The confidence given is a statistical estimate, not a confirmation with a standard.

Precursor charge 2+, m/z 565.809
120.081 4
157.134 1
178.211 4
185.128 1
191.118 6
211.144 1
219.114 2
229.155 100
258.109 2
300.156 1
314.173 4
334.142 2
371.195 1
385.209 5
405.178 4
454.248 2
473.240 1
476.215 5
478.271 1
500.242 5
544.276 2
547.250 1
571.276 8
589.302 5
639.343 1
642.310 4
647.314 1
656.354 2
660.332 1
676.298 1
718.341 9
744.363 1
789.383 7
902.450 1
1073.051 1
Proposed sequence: AFADALEAIPL
Estimated probability: 99%
Molecular formula: C53H83N11O16; Monoisotopic mass: 1129.6019 Da; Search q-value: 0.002; Cleavage: one end was not made by the enzyme
Assigned peaks: y2 = 229.155, b2 = 219.114, b4 = 405.178, b5 = 476.215, b6 = 589.302, b7 = 718.341, b8 = 789.383, y2-H2O = 211.144, a2 = 191.118, internal AL-CO = 157.134, internal AL = 185.128, internal ADA = 258.109, internal DAL = 300.156, internal ALE = 314.173, internal FAD = 334.142, internal ADAL = 371.195, internal ALEA = 385.209, Imm-F = 120.081

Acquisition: Species in the dataset: Spodoptera frugiperda and Trichoplusia ni. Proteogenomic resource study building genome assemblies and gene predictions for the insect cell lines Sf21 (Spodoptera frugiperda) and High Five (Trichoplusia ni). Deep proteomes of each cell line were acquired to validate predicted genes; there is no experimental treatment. Sample conditions: strain: High Five; material: cells; extract: tryptic peptides, high pH reversed-phase prefractionated; method: MaxQuant Andromeda peak list, HCD FTMS. The enzyme used for digestion was trypsin. Multiply charged fragments may be listed at their singly charged m/z, since the data were charge-deconvoluted.